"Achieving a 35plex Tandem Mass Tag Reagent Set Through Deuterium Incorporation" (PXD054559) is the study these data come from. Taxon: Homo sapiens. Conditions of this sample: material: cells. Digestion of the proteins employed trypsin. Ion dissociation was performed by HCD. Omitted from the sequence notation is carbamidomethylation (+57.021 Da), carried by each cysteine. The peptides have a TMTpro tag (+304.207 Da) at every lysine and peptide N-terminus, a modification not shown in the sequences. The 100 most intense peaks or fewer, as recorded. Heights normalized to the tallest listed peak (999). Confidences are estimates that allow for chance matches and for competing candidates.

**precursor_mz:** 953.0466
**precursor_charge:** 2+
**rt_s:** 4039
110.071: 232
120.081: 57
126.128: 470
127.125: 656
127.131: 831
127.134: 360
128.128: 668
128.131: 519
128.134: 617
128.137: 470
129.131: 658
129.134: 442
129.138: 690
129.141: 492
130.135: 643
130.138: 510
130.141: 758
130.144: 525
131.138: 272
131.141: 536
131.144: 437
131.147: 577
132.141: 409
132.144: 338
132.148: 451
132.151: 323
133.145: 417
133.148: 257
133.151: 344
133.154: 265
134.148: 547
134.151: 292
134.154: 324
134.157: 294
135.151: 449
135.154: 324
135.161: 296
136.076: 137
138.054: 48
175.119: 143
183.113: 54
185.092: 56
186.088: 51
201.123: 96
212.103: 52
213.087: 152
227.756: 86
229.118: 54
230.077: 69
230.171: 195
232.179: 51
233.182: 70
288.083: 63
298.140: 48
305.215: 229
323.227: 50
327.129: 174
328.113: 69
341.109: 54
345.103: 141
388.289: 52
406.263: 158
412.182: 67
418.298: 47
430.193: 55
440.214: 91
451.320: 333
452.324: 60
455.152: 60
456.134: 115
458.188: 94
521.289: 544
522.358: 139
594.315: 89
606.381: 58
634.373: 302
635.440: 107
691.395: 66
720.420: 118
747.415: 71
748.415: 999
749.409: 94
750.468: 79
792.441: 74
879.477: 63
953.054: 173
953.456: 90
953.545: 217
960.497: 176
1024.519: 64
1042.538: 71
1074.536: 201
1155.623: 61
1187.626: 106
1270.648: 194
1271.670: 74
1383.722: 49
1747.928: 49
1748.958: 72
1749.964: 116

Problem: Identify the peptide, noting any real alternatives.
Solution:
- TDLGTSYLDIAK (0.99)

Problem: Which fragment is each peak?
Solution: {"126.128": "tag reporter", "127.125": "tag reporter", "127.131": "tag reporter", "127.134": "tag reporter", "128.128": "tag reporter", "128.131": "tag reporter", "128.134": "tag reporter", "128.137": "tag reporter", "129.131": "tag reporter", "129.134": "tag reporter", "129.138": "tag reporter", "129.141": "tag reporter", "130.135": "tag reporter", "130.138": "tag reporter", "130.141": "tag reporter", "130.144": "tag reporter", "131.138": "tag reporter", "131.141": "tag reporter", "131.144": "tag reporter", "131.147": "tag reporter", "132.141": "tag reporter", "132.144": "tag reporter", "132.148": "tag reporter", "132.151": "tag reporter", "133.145": "tag reporter", "133.148": "tag reporter", "133.151": "tag reporter", "133.154": "tag reporter", "134.148": "tag reporter", "134.151": "tag reporter", "134.154": "tag reporter", "134.157": "tag reporter", "135.151": "tag reporter", "135.154": "tag reporter", "135.161": "tag reporter", "136.076": "imm Y", "305.215": "tag ion", "406.263": "b1", "451.320": "y1", "452.324": "y1 13C", "521.289": "b2", "522.358": "y2", "606.381": "a3", "634.373": "b3", "635.440": "y3", "691.395": "b4", "750.468": "y4", "792.441": "b5", "879.477": "b6", "1024.519": "b7-18", "1042.538": "b7", "1155.623": "b8", "1270.648": "b9", "1383.722": "b10"}

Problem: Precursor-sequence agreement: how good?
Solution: m/z calculated: 953.0449. Resulting error: +1.8 ppm.

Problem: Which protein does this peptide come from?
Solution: Integrator complex subunit 6-like (INTS6L, Q5JSJ4), residues 18 to 29.

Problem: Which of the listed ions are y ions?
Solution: y1, y2, y3 and y4.